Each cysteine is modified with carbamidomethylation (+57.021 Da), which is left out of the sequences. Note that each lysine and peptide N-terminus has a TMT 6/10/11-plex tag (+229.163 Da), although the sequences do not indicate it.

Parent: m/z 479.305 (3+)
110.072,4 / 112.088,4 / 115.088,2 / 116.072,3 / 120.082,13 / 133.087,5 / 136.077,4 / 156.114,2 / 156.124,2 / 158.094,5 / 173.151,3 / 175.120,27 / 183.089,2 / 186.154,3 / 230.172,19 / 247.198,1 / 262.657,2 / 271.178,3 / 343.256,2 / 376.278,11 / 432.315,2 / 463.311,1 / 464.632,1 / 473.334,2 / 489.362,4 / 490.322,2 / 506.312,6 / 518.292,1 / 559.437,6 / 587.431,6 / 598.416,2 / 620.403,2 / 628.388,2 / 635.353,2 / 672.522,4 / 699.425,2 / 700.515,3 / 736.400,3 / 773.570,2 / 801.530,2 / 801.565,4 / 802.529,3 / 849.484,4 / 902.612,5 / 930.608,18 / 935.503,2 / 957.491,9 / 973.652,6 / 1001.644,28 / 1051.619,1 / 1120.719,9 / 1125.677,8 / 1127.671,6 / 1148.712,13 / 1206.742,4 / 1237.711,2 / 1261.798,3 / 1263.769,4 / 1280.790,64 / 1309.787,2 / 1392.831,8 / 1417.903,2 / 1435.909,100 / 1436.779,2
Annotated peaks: 112.088 (R-NH3 immonium) | 120.082 (F immonium) | 158.094 (y1-NH3) | 175.120 (y1) | 230.172 (cleaved tag) | 271.178 (y2-NH3) | 506.312 (y4) | 559.437 (a1) | 587.431 (b1) | 635.353 (y5) | 672.522 (a2) | 700.515 (b2) | 736.400 (y6) | 773.570 (a3) | 801.565 (b3) | 849.484 (y7) | 902.612 (a4) | 930.608 (b4) | 973.652 (a5) | 1001.644 (b5) | 1120.719 (a6) | 1148.712 (b6) | 1261.798 (b7) | 1435.909 (parent)
Leading candidate: KLTEAFLR [very high]
Mods: only the fixed ones; Cleavages seen: 7 of 7; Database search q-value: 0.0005; Measured neutral mass: 1434.893 Da; Stretches of unproven order: none

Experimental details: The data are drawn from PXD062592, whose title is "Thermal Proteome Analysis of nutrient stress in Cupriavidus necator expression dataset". Organism of origin: Cupriavidus necator H16. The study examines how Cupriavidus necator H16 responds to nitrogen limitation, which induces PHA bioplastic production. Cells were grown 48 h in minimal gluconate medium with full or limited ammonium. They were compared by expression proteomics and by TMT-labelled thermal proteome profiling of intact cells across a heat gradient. Sample details: strain: H16; material: cells. Peptides were produced with trypsin as the protease. Spectra from Q Exactive. Where isotope peaks gave a fragment's charge, it was converted to its singly charged m/z.